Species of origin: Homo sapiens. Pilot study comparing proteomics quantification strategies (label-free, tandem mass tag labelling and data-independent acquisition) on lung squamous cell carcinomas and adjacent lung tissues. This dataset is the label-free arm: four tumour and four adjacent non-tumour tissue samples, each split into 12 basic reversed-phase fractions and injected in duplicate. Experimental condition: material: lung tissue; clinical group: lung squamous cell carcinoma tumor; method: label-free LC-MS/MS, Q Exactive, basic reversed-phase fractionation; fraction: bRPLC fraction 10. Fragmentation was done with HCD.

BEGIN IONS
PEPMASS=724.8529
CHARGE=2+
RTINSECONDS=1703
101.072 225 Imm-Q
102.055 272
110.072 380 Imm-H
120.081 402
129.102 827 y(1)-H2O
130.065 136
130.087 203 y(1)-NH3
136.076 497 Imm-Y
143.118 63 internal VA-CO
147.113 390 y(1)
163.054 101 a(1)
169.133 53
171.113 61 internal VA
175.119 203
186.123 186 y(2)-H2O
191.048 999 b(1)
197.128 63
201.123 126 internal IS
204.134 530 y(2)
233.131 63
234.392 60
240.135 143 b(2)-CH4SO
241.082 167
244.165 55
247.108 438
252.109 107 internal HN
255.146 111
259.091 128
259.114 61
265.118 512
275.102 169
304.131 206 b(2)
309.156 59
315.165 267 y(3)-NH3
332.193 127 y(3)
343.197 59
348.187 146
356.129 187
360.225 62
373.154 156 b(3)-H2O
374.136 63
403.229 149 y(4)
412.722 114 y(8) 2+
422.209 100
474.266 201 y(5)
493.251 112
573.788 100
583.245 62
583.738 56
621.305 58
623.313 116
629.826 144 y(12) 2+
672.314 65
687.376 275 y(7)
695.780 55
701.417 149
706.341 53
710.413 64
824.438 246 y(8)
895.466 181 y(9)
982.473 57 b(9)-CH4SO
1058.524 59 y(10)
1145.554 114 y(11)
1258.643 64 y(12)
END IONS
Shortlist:
1) (carb)-M(ox)ISYAHNVAAQGK (confident)
PTMs: carbamylation on the N-terminus and oxidation on M1
Chemical formula: C61H97N19O20S
Calculated monoisotopic mass: 1447.6878 Da
Error: +2.4 ppm
Explained intensity: 62%
Source protein: Rab GDP dissociation inhibitor alpha (GDI1, P31150)